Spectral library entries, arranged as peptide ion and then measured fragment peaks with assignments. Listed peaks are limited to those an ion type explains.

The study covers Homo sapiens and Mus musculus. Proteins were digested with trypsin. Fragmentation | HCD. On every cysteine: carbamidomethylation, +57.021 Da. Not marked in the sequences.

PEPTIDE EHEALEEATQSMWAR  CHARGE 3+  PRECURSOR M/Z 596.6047
110.071 18 Imm-H
159.092 13 Imm-W
175.119 31 y1
246.156 14 y2
249.097 12 b2-18
267.109 20 b2
380.681 13 y6-18^2
396.153 16 b3
432.237 30 y3
449.177 12 b4-18
563.275 28 y4
580.271 24 b5
650.307 100 y5
691.307 11 b6-18
709.314 41 b6
761.337 20 y6-17
778.366 56 y6
820.348 14 b7-18
838.355 42 b7
879.414 30 y7
909.393 26 b8
950.448 10 y8
Confidence: 99%

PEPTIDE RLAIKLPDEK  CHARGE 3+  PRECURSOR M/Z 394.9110
129.102 100 y1-18
130.086 27 y1-17
147.113 40 y1
213.087 21 int. PD
244.620 12 y4^2
258.144 32 y2-18
270.192 17 b2
276.155 27 y2
339.245 23 b6-18^2
341.229 20 b3
342.129 10 int. PDE
348.250 33 b6^2
391.181 10 y3
426.319 25 a4
454.313 35 b4
488.235 54 y4
582.408 43 b5
601.318 13 y5
695.491 12 b6
Confidence: 99%

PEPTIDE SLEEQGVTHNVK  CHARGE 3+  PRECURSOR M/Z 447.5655
110.071 6 Imm-H
129.102 16 y1-18
130.086 8 y1-17
147.113 16 y1
173.128 100 a2
201.123 22 b2
231.097 25 int. EE-28
241.082 7 int. EE-18
246.181 5 y2
259.092 4 int. EE
360.224 6 y3
432.737 7 y8-18^2
433.230 8 y8-17^2
561.782 11 y10-18^2
570.783 6 y10^2
598.329 17 y5
865.452 7 y8-17
882.482 5 y8
Confidence: 99%

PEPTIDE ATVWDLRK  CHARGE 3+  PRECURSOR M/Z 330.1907
112.087 18 Imm-R-17
129.102 75 y1-18
130.086 55 y1-17
145.097 29 a2
147.113 70 y1
159.092 34 Imm-W
208.653 17 y3^2
350.693 20 y5-17^2
359.202 30 y5^2
416.298 55 y3
531.324 60 y4
717.404 100 y5
Confidence: 99%